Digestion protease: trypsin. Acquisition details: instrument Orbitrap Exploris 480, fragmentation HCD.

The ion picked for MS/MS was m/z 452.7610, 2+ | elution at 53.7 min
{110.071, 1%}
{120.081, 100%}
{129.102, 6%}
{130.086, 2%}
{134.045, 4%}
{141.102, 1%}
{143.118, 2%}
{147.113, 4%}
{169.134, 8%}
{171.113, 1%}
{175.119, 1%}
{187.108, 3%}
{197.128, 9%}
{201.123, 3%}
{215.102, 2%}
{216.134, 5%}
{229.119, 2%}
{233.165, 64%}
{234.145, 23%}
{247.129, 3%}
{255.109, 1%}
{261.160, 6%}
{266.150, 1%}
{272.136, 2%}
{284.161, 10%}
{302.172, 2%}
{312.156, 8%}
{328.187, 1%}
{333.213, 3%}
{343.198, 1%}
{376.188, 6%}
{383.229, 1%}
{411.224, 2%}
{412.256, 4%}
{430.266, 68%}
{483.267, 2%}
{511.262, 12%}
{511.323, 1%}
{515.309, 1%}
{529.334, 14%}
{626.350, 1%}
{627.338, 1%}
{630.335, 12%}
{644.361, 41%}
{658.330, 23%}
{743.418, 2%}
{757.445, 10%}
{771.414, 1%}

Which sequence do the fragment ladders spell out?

Charge 2+ and m/z 452.7610 put the neutral mass of the precursor at 903.507 Da.

Starting from water plus a proton (19.018), the y series reads from the C-terminus:
y1 147.113: +128.095 = K
y2 234.145: +87.032 = S
y3 333.213: +99.068 = V
y4 430.266: +97.053 = P
y5 529.334: +99.068 = V
y6 644.361: +115.027 = D
y7 757.445: +113.084 = L/I
Delta mass, final y ion to intact peptide (MH+): 147.07 = F

The b-ion series, read from the N-terminus, with a start of 1.007 (one proton):
b2 261.160: +260.153 = a gap that may be F + L/I (this step gives no order)
b3 376.188: +115.028 = D

It matches FIDVPVSK, which is 903.507 Da by calculation. The ladders do not distinguish L from I.

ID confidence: 99%
Fragment matches:
m/z 120.081: immonium F
m/z 129.102: y1-H2O
m/z 130.086: y1-NH3
m/z 147.113: y1
m/z 169.134: int VP-CO
m/z 187.108: int VS
m/z 197.128: int VP
m/z 201.123: int ID-CO
m/z 215.102: int DV
m/z 216.134: y2-H2O
m/z 229.119: int ID
m/z 233.165: a2
m/z 234.145: y2
m/z 261.160: b2
m/z 266.150: int PVS-H2O
m/z 284.161: int PVS
m/z 312.156: int DVP
m/z 328.187: int IDV
m/z 333.213: y3
m/z 376.188: b3
m/z 383.229: int VPVS
m/z 411.224: int DVPV
m/z 412.256: y4-H2O
m/z 430.266: y4
m/z 511.323: y5-H2O
m/z 529.334: y5
m/z 626.350: y6-H2O
m/z 627.338: y6-NH3
m/z 644.361: y6
m/z 757.445: y7